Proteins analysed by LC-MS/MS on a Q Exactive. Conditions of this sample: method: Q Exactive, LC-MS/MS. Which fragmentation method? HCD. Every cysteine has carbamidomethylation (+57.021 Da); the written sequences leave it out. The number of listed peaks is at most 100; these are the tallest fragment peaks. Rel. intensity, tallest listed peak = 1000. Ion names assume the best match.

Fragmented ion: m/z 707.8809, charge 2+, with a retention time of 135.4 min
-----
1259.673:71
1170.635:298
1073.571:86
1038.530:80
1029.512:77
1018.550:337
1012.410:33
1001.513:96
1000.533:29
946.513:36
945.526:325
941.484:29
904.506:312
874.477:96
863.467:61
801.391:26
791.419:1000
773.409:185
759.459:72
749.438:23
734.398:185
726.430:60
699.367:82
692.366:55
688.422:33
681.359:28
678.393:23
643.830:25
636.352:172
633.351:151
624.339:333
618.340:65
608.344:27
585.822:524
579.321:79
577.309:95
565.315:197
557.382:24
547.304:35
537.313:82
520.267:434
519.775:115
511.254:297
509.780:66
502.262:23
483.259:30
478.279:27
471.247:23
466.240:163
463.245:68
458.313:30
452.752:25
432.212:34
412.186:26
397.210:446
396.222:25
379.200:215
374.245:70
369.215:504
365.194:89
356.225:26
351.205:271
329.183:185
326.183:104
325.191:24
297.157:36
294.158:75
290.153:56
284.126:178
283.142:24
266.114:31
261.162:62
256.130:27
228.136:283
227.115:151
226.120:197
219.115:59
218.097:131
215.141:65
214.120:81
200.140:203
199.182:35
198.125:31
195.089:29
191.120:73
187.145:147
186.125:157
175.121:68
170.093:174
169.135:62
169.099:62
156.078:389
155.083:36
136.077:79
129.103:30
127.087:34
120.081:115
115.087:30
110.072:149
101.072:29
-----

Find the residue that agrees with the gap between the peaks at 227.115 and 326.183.
They sit 99.068 apart, and that matches valine (V) (residue mass 99.068).

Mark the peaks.
101.072: imm(Q); 110.072: imm(H); 155.083: a2; 156.078: y1; 187.145: int. TI-CO; 195.089: int. GH; 200.140: int. IN-CO; 215.141: int. TI; 227.115: y2; 228.136: int. IN; 256.130: a3; 266.114: b3-H2O; 284.126: b3; 294.158: int. GHV; 326.183: y3; 329.183: int. TIN; 365.194: int. GHVA; 369.215: a4; 379.200: b4-H2O; 397.210: b4; 452.752: y9(2+); 463.245: y4; 483.259: a5; 509.780: y10(2+); 511.254: b5; 520.267: y5; 585.822: b12-H2O(2+); 624.339: b6; 633.351: y6; 681.359: b7; 699.367: prec-NH3(2+); 734.398: y7; 773.409: y8-H2O; 791.419: y8; 904.506: y9; 1000.533: y10-H2O; 1001.513: y10-NH3; 1018.550: y10; 1170.635: b12-H2O; 1259.673: b13

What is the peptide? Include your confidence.
[Gln->pyro-Glu]-QATINIGTIGHVAH [very strong]

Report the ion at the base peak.
The peak at m/z 791.419 is the ion y8, which here means the last 8 residues (GTIGHVAH), charge 1+.